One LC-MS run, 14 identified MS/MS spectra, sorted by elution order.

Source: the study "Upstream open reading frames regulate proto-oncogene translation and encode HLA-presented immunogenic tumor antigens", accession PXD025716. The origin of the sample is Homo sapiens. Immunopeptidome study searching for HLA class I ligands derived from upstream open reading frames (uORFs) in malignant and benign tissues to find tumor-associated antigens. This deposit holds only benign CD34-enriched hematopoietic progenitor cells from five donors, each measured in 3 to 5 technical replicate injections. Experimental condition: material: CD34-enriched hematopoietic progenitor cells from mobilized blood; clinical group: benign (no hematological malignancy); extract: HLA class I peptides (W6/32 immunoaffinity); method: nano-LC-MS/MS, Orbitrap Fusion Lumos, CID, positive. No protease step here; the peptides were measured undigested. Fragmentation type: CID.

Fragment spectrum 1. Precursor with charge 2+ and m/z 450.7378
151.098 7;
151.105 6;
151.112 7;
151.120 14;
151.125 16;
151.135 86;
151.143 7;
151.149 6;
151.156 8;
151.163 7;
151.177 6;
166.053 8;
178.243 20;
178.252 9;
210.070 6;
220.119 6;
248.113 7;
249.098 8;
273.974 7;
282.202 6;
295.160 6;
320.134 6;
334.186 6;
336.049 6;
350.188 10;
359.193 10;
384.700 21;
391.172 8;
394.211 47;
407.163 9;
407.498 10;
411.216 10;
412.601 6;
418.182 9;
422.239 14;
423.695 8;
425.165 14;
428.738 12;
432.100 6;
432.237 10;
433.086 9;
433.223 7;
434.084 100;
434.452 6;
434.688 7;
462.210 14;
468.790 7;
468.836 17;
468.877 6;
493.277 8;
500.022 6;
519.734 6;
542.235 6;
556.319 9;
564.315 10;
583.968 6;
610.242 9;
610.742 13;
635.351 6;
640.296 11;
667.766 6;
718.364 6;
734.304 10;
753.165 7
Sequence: QHAAAGKAF
Chance of being right: 90%
Modified residues: none
Elemental formula: C40H61N13O11
Theoretical neutral mass: 899.4613 Da
Peak annotations: y4+ = 422.24, b5-NH3+ = 462.21, y6+ = 564.32, b8-H2O++ = 359.19, b2-NH3+ = 249.10, y5+ = 493.28, b4-NH3+ = 391.17, b2-H2O+ = 248.11, y7+ = 635.35, b8-NH3+ = 718.36, b3-NH3+ = 320.13

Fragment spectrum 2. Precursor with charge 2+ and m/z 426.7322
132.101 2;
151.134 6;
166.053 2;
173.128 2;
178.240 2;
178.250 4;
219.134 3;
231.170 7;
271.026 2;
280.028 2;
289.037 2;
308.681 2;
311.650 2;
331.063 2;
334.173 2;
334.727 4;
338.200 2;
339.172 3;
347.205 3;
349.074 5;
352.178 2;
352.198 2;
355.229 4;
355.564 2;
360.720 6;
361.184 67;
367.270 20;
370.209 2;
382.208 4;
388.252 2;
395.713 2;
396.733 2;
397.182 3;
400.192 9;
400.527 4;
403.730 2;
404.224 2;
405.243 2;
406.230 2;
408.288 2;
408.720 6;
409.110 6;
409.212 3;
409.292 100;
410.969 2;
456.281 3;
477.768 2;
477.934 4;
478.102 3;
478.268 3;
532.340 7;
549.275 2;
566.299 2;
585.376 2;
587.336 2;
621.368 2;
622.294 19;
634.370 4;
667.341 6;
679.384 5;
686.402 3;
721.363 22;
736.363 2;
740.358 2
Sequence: SHTAPQVL
Chance of being right: 85%
Modified residues: none
Elemental formula: C37H61N11O12
Theoretical neutral mass: 851.4501 Da
Peak annotations: b7++ = 361.18, b7+ = 721.36, b6+ = 622.29, y2+ = 231.17, y4+ = 456.28, b4+ = 397.18, b6++ = 311.65, y1+ = 132.10, b7-H2O++ = 352.18

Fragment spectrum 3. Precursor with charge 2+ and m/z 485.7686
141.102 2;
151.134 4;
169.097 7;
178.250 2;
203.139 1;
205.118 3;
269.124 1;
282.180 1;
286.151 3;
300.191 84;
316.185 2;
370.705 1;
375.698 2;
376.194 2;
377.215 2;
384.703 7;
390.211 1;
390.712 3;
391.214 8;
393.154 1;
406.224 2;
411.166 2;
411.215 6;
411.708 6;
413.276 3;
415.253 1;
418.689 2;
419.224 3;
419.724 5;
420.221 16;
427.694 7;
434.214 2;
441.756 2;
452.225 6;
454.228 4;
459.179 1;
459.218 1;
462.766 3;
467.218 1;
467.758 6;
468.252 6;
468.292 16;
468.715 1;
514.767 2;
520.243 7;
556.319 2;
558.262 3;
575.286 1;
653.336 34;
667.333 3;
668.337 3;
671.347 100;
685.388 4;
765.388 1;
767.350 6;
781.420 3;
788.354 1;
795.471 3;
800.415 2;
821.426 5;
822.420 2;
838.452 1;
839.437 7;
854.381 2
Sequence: ERTGNIPAL
Chance of being right: 99%
Modified residues: none
Elemental formula: C41H71N13O14
Theoretical neutral mass: 969.5243 Da
Peak annotations: b6+ = 671.35, y3+ = 300.19, b6-H2O+ = 653.34, b8++ = 420.22, b8+ = 839.44, b7++ = 384.70, internal-PA = 169.10, b8-NH3++ = 411.71, b8-H2O++ = 411.22, b8-H2O+ = 821.43, y7+ = 685.39, b5+ = 558.26, y4+ = 413.28, b2+ = 286.15, b7-H2O++ = 375.70, internal-PA-CO = 141.10, b7-NH3++ = 376.19, y2+ = 203.14, b2-NH3+ = 269.12, y3-H2O+ = 282.18

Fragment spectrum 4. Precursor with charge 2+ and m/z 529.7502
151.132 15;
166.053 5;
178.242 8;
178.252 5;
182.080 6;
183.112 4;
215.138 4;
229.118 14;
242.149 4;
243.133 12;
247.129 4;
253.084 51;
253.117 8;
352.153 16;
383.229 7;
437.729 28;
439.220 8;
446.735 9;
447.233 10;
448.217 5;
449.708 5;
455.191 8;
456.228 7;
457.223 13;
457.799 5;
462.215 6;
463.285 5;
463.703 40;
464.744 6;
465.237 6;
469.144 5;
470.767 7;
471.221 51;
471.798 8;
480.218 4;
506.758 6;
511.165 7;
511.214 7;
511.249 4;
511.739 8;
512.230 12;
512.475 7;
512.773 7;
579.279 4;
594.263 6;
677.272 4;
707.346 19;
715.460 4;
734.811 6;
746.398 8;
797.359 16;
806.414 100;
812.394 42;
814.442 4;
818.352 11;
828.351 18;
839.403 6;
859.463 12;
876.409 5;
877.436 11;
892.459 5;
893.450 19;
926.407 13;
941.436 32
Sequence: DHNINLVSM(ox)
Chance of being right: 98%
Modified residues: oxidation on M9
Elemental formula: C43H71N13O16S
Theoretical neutral mass: 1057.4862 Da
Peak annotations: b7+ = 806.41, y2+ = 253.08, b8+ = 893.45, b6+ = 707.35, y3+ = 352.15, y4+ = 465.24, b5+ = 594.26, y1+ = 166.05, y5+ = 579.28, b4+ = 480.22

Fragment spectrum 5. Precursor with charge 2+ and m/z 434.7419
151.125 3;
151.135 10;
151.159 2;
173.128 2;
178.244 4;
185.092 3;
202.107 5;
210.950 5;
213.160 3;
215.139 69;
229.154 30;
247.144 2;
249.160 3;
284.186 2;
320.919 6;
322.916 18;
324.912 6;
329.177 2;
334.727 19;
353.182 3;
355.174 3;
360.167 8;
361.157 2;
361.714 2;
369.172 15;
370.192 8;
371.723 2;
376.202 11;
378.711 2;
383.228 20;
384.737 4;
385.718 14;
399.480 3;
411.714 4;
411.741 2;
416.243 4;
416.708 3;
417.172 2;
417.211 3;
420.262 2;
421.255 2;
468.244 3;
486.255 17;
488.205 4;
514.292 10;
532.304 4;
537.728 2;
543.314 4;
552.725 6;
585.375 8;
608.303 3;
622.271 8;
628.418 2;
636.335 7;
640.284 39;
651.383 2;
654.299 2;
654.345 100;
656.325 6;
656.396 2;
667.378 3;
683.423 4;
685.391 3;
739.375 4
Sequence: VLGSEPAPV
Chance of being right: 90%
Modified residues: none
Elemental formula: C39H65N9O13
Theoretical neutral mass: 867.4702 Da
Peak annotations: b7+ = 654.35, y2+ = 215.14, y4+ = 383.23, b5+ = 486.26, b7-H2O+ = 636.34, y7+ = 656.33, b2+ = 213.16, b5-H2O+ = 468.24

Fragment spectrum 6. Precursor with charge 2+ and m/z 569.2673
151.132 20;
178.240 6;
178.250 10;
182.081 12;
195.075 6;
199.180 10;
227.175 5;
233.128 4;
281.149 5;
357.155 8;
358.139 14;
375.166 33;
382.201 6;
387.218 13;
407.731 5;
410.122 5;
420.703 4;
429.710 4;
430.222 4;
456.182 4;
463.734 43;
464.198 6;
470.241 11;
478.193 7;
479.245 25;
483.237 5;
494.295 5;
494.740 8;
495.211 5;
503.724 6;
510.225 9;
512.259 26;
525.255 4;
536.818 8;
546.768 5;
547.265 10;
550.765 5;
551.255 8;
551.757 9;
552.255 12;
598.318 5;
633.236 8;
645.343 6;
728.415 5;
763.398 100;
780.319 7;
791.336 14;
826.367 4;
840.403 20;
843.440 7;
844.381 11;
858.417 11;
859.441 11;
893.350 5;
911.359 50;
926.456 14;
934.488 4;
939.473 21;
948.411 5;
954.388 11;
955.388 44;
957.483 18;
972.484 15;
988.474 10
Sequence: LLMDRVDEM(ox)
Chance of being right: 85%
Lower-ranked matches: LLM(ox)DRVDEM, probability 15%
Modified residues: oxidation on M9
Elemental formula: C46H80N12O17S2
Theoretical neutral mass: 1136.5206 Da
Peak annotations (top candidate): y7+ = 911.36, b8+ = 972.48, a2+ = 199.18, b7+ = 843.44, y6+ = 780.32, y8-H2O++ = 503.72, y3+ = 410.12, y7-H2O+ = 893.35, b2+ = 227.18, b6+ = 728.42, y7++ = 456.18

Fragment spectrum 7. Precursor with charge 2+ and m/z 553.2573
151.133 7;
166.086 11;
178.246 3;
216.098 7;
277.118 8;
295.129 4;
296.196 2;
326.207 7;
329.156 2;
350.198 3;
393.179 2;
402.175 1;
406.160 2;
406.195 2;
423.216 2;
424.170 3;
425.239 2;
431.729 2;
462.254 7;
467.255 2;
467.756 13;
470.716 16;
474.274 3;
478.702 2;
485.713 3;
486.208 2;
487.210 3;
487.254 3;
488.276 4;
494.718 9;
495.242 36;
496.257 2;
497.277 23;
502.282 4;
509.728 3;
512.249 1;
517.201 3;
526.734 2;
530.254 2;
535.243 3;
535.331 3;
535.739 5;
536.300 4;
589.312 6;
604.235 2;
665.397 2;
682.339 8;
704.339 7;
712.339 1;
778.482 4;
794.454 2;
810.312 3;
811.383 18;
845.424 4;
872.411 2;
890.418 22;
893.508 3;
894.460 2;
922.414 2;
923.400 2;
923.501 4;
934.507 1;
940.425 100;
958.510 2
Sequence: VPVEEQEEF
Chance of being right: 99%
Modified residues: none
Elemental formula: C49H72N10O19
Theoretical neutral mass: 1104.4975 Da
Peak annotations: b8+ = 940.43, b7+ = 811.38, y1+ = 166.09, b6+ = 682.34, y2-H2O+ = 277.12, y2+ = 295.13, y6+ = 810.31, y3+ = 424.17, y3-H2O+ = 406.16, b3+ = 296.20, b4+ = 425.24, b8-NH3+ = 923.40, b8-H2O+ = 922.41
Probable second peptide in the scan: GRDITRYLI (2+, m/z 553.82): b3+ = 329.16, y5+ = 665.40, y6+ = 778.48, y7+ = 893.51

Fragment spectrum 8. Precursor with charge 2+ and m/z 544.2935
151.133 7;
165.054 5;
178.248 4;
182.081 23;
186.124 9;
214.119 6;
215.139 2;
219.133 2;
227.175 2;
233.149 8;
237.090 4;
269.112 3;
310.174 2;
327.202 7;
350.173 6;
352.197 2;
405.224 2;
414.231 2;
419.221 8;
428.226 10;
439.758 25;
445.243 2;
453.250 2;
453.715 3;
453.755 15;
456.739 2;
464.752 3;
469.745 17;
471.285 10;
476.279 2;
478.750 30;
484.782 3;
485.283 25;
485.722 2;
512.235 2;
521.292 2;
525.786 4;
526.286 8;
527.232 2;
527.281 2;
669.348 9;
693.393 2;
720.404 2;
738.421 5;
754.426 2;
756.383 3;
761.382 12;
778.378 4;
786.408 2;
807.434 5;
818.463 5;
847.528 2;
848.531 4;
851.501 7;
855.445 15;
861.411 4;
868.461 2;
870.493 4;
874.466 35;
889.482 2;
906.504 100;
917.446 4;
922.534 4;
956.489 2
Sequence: NVITLHEVY
Chance of being right: 99%
Modified residues: none
Elemental formula: C50H78N12O15
Theoretical neutral mass: 1086.5710 Da
Peak annotations: b8+ = 906.50, y7+ = 874.47, y1+ = 182.08, b8++ = 453.76, y6+ = 761.38, a2+ = 186.12, b3+ = 327.20, b2+ = 214.12, b7+ = 807.43, internal-IT = 215.14, b8-NH3+ = 889.48, b3-NH3+ = 310.17, b8-NH3++ = 445.24, internal-TLH = 352.20

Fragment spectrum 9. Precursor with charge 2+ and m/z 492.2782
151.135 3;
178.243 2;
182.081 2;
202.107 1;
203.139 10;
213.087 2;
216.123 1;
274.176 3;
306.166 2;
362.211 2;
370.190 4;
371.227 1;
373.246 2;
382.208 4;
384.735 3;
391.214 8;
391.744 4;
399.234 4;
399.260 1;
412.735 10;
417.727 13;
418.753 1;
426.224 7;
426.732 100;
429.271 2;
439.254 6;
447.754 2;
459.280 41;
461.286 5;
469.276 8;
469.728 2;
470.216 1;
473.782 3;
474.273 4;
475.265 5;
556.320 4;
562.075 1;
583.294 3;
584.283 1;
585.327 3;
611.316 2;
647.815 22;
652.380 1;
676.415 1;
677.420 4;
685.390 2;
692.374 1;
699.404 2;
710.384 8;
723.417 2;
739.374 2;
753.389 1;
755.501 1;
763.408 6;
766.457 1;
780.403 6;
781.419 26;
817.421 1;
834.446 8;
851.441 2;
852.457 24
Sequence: ERIPDVAAL
Chance of being right: 99%
Modified residues: none
Elemental formula: C43H74N12O14
Theoretical neutral mass: 982.5447 Da
Peak annotations: b8++ = 426.73, b7+ = 781.42, b8+ = 852.46, b8-H2O++ = 417.73, y2+ = 203.14, b8-H2O+ = 834.45, b6+ = 710.38, b7++ = 391.21, b7-H2O+ = 763.41, b3+ = 399.23, b3-NH3+ = 382.21, y6+ = 585.33, y3+ = 274.18, b5+ = 611.32, y4+ = 373.25, internal-PD = 213.09, b6-H2O+ = 692.37, y8-H2O++ = 418.75

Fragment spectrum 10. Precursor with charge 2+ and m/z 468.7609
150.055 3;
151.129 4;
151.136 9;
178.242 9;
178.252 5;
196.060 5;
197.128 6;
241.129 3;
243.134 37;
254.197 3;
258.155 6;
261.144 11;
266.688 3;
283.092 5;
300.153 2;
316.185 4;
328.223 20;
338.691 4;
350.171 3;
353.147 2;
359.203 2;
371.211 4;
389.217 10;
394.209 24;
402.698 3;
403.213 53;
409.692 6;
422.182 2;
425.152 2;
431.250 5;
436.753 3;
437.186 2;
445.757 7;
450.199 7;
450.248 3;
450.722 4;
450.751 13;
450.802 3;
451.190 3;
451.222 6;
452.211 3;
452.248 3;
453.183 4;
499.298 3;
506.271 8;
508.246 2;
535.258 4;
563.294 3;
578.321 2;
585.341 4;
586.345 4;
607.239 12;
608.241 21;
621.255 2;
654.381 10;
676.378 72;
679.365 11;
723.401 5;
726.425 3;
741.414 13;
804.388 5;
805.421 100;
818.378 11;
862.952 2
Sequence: TRTFGLEL
Chance of being right: 99%
Modified residues: none
Elemental formula: C42H69N11O13
Theoretical neutral mass: 935.5076 Da
Peak annotations: b7+ = 805.42, b6+ = 676.38, b7++ = 403.21, y2-H2O+ = 243.13, b7-H2O++ = 394.21, y2+ = 261.14, y6+ = 679.37, b4+ = 506.27, b2+ = 258.16, y4+ = 431.25, b6++ = 338.69, b5+ = 563.29, b2-NH3+ = 241.13, y5+ = 578.32, internal-GLE = 300.15, b3+ = 359.20

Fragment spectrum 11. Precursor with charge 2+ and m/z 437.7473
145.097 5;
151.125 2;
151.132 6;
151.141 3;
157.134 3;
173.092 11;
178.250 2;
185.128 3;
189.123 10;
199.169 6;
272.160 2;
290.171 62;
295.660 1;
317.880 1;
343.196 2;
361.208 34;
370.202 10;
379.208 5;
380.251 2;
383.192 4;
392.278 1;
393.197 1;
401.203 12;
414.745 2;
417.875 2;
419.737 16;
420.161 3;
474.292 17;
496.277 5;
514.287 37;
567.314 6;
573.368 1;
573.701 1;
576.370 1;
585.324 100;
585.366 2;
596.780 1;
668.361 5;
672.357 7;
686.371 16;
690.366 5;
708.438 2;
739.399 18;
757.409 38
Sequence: ALSELATAV
Chance of being right: 99%
Modified residues: none
Elemental formula: C38H67N9O14
Theoretical neutral mass: 873.4807 Da
Peak annotations: b6+ = 585.32, y3+ = 290.17, b8+ = 757.41, b5+ = 514.29, y4+ = 361.21, b8-H2O+ = 739.40, y5+ = 474.29, b7+ = 686.37, b4+ = 401.20, internal-AT = 173.09, y2+ = 189.12, y7-H2O+ = 672.36, b6-H2O+ = 567.31, internal-AT-CO = 145.10, y7+ = 690.37, b7-H2O+ = 668.36, b5-H2O+ = 496.28, b4-H2O+ = 383.19, b2+ = 185.13, a2+ = 157.13, b3+ = 272.16, y4-H2O+ = 343.20

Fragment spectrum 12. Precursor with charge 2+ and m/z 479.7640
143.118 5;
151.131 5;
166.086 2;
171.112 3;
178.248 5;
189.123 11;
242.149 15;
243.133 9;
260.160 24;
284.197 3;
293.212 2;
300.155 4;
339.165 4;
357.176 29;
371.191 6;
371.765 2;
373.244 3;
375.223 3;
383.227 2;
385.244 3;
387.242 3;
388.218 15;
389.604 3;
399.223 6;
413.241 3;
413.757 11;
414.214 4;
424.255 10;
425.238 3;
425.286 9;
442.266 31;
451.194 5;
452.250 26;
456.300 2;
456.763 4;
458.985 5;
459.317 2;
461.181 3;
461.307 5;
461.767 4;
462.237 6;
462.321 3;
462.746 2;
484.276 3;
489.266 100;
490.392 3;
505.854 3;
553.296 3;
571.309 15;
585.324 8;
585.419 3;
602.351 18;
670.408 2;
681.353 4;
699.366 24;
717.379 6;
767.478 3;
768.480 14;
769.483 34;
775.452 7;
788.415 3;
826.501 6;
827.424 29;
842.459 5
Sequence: GLADITQQL
Chance of being right: 99%
Modified residues: none
Elemental formula: C41H71N11O15
Theoretical neutral mass: 957.5131 Da
Peak annotations: y4+ = 489.27, b8+ = 827.42, b4+ = 357.18, b5-H2O+ = 452.25, b7+ = 699.37, y2+ = 260.16, y5+ = 602.35, b3+ = 242.15, y3+ = 388.22, b6+ = 571.31, y2-NH3+ = 243.13, y5-NH3+ = 585.32, y6+ = 717.38, y3-NH3+ = 371.19, a2+ = 143.12, b7-H2O+ = 681.35, b4-H2O+ = 339.17, internal-LAD = 300.16, y7+ = 788.42, internal-LADI = 413.24, b6-H2O+ = 553.30, b2+ = 171.11

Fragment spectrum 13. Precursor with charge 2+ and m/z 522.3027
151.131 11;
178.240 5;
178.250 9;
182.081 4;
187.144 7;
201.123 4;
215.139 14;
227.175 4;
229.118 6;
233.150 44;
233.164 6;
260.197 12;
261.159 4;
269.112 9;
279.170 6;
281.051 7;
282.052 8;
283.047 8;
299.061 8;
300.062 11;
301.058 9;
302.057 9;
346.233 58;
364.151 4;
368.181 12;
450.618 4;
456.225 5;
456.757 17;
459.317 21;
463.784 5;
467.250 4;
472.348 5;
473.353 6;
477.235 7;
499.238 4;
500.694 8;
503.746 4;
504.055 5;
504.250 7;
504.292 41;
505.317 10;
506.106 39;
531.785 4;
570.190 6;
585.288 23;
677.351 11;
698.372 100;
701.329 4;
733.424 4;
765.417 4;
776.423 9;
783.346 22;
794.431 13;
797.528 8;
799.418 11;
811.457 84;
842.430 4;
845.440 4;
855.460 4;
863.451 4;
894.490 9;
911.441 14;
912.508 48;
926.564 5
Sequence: ILNDEIITI
Chance of being right: 99%
Modified residues: none
Elemental formula: C47H82N10O16
Theoretical neutral mass: 1042.5910 Da
Peak annotations: b6+ = 698.37, b7+ = 811.46, y3+ = 346.23, b8+ = 912.51, y2+ = 233.15, b5+ = 585.29, y4+ = 459.32, y2-H2O+ = 215.14, b7-NH3+ = 794.43, y7-H2O+ = 799.42, b8-H2O+ = 894.49, b2+ = 227.18
Probable second peptide in the scan: TFDLTVVSY (2+, m/z 522.77): y1+ = 182.08, y2+ = 269.11, b3+ = 364.15, y3+ = 368.18, y4+ = 467.25, b4+ = 477.24, b6+ = 677.35, b7+ = 776.42, b8+ = 863.45

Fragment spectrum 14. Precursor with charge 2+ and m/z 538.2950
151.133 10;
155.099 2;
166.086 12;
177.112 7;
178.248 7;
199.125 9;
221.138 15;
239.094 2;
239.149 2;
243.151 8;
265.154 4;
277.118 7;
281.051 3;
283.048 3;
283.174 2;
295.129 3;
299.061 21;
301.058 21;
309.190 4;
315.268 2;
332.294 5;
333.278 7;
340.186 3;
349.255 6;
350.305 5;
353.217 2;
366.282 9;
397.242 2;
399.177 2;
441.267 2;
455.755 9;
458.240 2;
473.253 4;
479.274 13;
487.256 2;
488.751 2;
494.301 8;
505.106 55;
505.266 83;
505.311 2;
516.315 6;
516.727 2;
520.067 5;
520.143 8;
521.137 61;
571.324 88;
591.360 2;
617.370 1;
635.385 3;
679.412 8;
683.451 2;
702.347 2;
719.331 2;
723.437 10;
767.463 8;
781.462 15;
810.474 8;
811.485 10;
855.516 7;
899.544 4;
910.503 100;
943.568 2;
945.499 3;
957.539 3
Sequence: VPFNIPLEF
Chance of being right: 99%
Modified residues: none
Elemental formula: C54H78N10O13
Theoretical neutral mass: 1074.5750 Da
Peak annotations: b8+ = 910.50, b5+ = 571.32, y4+ = 505.27, b7+ = 781.46, y1+ = 166.09, y2-H2O+ = 277.12, y2+ = 295.13, internal-PLE = 340.19, y4-H2O+ = 487.26, b4+ = 458.24